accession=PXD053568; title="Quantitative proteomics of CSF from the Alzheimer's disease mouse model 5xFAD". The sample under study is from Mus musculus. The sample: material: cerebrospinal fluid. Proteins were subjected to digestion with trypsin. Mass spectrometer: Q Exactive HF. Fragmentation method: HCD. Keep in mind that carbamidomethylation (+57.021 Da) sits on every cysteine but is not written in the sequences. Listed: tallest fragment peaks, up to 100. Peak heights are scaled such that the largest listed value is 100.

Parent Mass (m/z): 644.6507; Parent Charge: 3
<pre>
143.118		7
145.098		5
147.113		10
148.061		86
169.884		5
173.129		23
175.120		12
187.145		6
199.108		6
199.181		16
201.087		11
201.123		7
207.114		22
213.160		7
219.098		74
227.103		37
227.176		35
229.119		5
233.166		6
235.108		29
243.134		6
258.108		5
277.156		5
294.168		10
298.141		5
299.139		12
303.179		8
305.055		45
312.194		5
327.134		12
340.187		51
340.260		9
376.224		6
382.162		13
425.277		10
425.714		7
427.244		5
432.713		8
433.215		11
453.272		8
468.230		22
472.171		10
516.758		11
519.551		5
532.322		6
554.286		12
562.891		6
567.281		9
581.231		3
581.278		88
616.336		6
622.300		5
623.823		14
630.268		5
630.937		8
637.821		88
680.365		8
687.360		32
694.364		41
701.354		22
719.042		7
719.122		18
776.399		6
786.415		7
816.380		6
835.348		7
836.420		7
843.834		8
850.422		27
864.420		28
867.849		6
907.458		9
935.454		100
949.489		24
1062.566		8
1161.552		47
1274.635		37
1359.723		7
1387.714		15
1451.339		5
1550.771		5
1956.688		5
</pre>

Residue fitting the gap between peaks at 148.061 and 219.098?
Delta = 71.037; match: alanine (A) (residue mass 71.037).

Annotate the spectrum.
148.06,y1
199.11,internal-PE-CO
199.18,internal-LL-CO
201.09,y2-H2O
207.11,internal-YA-CO
219.10,y2
227.10,internal-PE
227.18,internal-LL
235.11,internal-YA
243.13,internal-EL
277.16,internal-LY
294.17,b2
298.14,internal-APE
299.14,internal-YY-CO
327.13,internal-YY
340.19,internal-PEL
382.16,y3
432.71,b6 2+
453.27,internal-PELL
468.23,b7 2+
516.76,b8 2+
554.29,b4
581.28,b9 2+
616.34,internal-PELLY
637.82,b10 2+
694.36,b11 2+
701.35,b5
836.42,a6
864.42,b6
907.46,a7
935.45,b7
1161.55,b9
1274.64,b10
1359.72,a11
1387.71,b11
1550.77,b12

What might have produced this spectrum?
RHPYFYAPELLYYAE
How sure: 99%

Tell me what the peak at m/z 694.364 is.
You are looking at b11 2+ at m/z 694.364, which corresponds to the first 11 residues (RHPYFYAPELL), charge 2+.

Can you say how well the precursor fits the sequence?
Computed m/z 644.6491, giving +2.5 ppm error.

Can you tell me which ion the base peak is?
What appears at m/z 935.454 is b7, namely the first 7 residues (RHPYFYA), charge 1+.